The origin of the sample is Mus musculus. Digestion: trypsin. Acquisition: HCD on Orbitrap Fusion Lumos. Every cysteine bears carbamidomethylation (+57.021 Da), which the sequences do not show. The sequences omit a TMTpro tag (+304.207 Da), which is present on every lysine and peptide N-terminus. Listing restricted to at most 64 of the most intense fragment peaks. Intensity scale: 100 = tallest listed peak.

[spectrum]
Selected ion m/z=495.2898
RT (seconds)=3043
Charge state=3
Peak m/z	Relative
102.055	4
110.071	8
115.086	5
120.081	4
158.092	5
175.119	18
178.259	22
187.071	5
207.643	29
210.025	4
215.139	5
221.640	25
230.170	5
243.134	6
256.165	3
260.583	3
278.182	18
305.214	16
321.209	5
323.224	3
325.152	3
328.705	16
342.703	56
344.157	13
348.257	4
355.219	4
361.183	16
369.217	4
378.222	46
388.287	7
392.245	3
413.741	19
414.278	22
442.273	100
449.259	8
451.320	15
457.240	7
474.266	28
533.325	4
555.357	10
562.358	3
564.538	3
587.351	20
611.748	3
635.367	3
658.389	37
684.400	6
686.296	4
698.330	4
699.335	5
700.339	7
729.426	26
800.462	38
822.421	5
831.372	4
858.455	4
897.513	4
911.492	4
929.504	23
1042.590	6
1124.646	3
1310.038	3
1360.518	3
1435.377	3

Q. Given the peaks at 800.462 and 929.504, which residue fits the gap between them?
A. The spacing comes out at 129.042. That corresponds to glutamate (E), residue mass 129.043.

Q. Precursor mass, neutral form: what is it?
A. Neutral mass: 1482.848 Da; formula: (m/z − 1.00728) × 3.

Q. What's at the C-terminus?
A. Arginine (R)

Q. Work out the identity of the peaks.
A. y1 +R at 175.119, y3 +GE at 361.183, y4 +L at 474.266, y5 +L at 587.351, y6 +A at 658.389, y7 +A at 729.426, y8 +A at 800.462, y9 +E at 929.504, y10 +L at 1042.590, b1 +H at 442.273, b1++ at 221.640, b2 +L at 555.357, b2++ at 278.182, b3 +E at 684.400, b3++ at 342.703, b4++ +A at 378.222, b5++ +A at 413.741, b6 +A at 897.513, b6++ at 449.259, y1-NH3 at 158.092, y3-NH3 at 344.157, y4-NH3 at 457.240, y9-H2O at 911.492, b4-H2O++ at 369.217, a1 at 414.278, int GE at 187.071, int LE-CO at 215.139, int LE at 243.134, int AAL at 256.165, imm E at 102.055, imm H at 110.071, tag ion at 305.214

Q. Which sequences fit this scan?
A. HLEAAALLGER
Est. probability: 99%

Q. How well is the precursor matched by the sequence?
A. The calculated value is m/z 495.2899, and the resulting error is -0.2 ppm.

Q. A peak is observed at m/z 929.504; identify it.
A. The peak at m/z 929.504 is y9: the last 9 residues (EAAALLGER), charge 1+.